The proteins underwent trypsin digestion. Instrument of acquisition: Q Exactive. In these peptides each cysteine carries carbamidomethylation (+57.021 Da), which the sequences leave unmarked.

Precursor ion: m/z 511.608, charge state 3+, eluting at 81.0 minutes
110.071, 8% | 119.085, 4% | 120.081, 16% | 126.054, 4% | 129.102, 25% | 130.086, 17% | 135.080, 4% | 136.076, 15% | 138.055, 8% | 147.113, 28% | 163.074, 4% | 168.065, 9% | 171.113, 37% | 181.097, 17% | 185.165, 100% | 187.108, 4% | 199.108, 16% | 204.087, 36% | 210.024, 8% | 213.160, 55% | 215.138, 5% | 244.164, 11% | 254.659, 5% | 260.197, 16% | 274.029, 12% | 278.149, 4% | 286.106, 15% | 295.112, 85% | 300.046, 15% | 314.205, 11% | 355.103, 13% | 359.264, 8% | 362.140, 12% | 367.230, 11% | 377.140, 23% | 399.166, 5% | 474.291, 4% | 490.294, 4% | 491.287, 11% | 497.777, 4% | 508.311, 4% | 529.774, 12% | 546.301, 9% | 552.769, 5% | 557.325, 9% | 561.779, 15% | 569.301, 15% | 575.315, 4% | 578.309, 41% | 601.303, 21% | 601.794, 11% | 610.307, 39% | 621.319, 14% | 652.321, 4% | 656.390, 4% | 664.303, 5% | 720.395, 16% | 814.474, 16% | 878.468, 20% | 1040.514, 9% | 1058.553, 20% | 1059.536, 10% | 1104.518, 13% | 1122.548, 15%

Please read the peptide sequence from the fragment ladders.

A neutral mass of 1531.802 Da follows from the precursor at m/z 511.608 with charge 3+.

Reading from the C-terminal end, the y series starts at water plus a proton (19.018):
y1 147.113: +128.095 = K
y2 260.197: +113.084 = L/I
y3 359.264: +99.067 = V
y4 474.291: +115.027 = D
y5 621.319: +147.028 = M(+15.99)
y6 720.395: +99.076 = V
y8 878.468: +158.073 = a gap that may be A + S, or G + T (this step gives no order)
y10 1122.548: +244.080 = a gap that may be D + E, or M(+15.99) + P (this step gives no order)
Mass difference, last y ion to MH+: 410.26 = a gap (residues unknown)

Start at 1.007 (a proton) and follow the b series from the N-terminus:
b2 213.160: +212.153 = a gap that may be L/I + V (this step gives no order)
b3 314.205: +101.045 = T
b5 508.311: +194.106 = tentatively P + P
b(n) 1059.536: +551.225 = a gap (residues unknown)

Joining the ladders at b 314.205 and y 1122.548: 97.06 = P
Joining the ladders at b 508.311 and y 1122.548: 97.04 = P
Joining the ladders at b 508.311 and y 878.468: 147.04 = M(+15.99)

Reading, N- to C-terminus: <gap 212.153>TPPM[+15.9949]<gap 158.073>VM[+15.9949]DVLK (unresolved stretches are given as masses). Leu and Ile weigh the same, so both are written L.

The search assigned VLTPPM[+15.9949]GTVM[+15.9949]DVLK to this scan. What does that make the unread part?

VL weighs 212.152, for the gap of 212.153.
GT weighs 158.069, for the gap of 158.073.
Calculated mass 1531.799 Da; observed 1531.802 Da.

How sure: very high
Marked peaks:
  147.113 y1
  260.197 y2
  359.264 y3
  474.291 y4
  621.319 y5
  720.395 y6
  878.468 y8
  1122.548 y10
  561.779 y10++
  610.307 y11++
  213.160 b2
  314.205 b3
  508.311 b5
  1059.536 b10
  129.102 y1-H2O
  130.086 y1-NH3
  557.325 y5-CH4SO
  1058.553 y10-CH4SO
  552.769 y10-H2O++
  578.309 y11-CH4SO++
  601.303 y11-H2O++
  601.794 y11-NH3++
  652.321 y12-NH3++
  490.294 b5-H2O
  185.165 a2
  171.113 internal-TP-CO
  181.097 internal-TP-H2O
  199.108 internal-TP
  215.138 internal-LT
  362.140 internal-VM[+15.9949]D
  399.166 internal-PPM[+15.9949]G